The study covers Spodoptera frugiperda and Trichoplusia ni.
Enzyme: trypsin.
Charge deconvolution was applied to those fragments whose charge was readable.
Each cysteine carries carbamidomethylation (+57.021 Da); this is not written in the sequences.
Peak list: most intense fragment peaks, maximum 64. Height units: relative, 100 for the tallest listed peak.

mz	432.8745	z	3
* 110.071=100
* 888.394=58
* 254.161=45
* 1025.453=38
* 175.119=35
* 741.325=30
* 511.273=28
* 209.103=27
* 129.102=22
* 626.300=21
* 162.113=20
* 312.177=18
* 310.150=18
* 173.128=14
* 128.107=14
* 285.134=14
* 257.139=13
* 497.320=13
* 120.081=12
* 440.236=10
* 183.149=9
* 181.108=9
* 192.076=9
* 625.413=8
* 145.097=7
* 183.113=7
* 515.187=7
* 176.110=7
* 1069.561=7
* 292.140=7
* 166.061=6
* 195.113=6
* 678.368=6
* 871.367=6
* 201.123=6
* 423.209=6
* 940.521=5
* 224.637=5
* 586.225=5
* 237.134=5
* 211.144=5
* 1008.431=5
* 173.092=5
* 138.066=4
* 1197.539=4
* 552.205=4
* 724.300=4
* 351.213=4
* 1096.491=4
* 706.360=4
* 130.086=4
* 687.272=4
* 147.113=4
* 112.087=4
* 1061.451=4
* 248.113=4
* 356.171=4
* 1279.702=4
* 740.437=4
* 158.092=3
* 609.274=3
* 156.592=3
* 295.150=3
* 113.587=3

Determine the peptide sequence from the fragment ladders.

Precursor m/z 432.8745, charge 3+, neutral mass 1295.602 Da.

Start at 19.018 (water plus a proton) and follow the y series from the C-terminus:
y1 175.119: +156.101 = R
y2 312.177: +137.058 = H
y3 440.236: +128.059 = Q
y4 511.273: +71.037 = A
y5 626.300: +115.027 = D
y6 741.325: +115.025 = D
y7 888.394: +147.069 = F
y8 1025.453: +137.059 = H
y9 1096.491: +71.038 = A
y10 1197.539: +101.048 = T
What remains between the final y ion and the whole peptide (MH+)? 99.07 = V

The matched sequence, VTAHFDDAQHR, has a theoretical mass of 1295.601 Da.

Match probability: 99%
Fragment annotation:
175.119 y1
312.177 y2
156.592 y2²⁺
440.236 y3
511.273 y4
626.300 y5
741.325 y6
888.394 y7
1025.453 y8
1096.491 y9
1197.539 y10
201.123 b2
158.092 y1-NH3
295.150 y2-NH3
423.209 y3-NH3
609.274 y5-NH3
724.300 y6-NH3
871.367 y7-NH3
1008.431 y8-NH3
183.113 b2-H2O
173.128 a2
145.097 int TA-CO
173.092 int TA
181.108 int AH-CO
209.103 int AH
257.139 int HF-CO
285.134 int HF
292.140 int TAH-H2O
310.150 int TAH
356.171 int AHF
515.187 int HFDD
110.071 imm H
112.087 imm R-NH3
120.081 imm F